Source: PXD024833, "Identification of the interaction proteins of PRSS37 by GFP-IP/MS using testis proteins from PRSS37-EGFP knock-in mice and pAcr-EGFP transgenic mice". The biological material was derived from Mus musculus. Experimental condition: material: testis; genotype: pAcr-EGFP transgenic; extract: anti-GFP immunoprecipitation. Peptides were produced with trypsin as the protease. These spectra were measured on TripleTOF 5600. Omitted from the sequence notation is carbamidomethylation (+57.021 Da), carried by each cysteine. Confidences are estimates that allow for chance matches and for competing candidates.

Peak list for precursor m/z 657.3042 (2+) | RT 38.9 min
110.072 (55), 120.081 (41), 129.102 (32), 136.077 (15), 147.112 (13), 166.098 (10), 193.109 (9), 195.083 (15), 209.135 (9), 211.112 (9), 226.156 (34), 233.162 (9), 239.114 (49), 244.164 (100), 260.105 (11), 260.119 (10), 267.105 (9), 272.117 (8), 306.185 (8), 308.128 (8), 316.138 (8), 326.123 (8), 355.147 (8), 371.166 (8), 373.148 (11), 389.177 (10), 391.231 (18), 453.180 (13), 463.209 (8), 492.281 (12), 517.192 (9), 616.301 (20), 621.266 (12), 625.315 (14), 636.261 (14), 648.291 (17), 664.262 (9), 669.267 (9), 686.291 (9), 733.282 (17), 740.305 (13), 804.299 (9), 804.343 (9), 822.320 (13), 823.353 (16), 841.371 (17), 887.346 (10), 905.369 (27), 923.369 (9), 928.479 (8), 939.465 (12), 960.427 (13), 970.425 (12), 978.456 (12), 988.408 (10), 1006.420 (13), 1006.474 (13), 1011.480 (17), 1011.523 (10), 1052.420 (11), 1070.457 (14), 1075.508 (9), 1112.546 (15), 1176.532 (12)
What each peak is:
- y2, 244.16
- Imm-H, 110.07
- b2, 239.11
- Imm-F, 120.08
- y2-H2O, 226.16
- y1-H2O, 129.10
- b8-H2O, 905.37
- y3, 391.23
- b6-H2O, 733.28
- precursor-H2O++, 648.29
- y10-CH4SO, 1112.55
- b9, 1070.46
- a5, 636.26
- y1, 147.11
- b8-H2O++, 453.18
- b7, 822.32
- y4, 492.28
- y10, 1176.53
- b9-H2O, 1052.42
- b4, 517.19
- b5, 664.26
- y9, 1075.51
- b8, 923.37
Top hit: HTMM[Oxidation]FSATFPK
Estimated confidence: low
Next best: HTM[Oxidation]MFSATFPK - low
The fragments leave the site open.
Precursor neutral mass: 1312.594 Da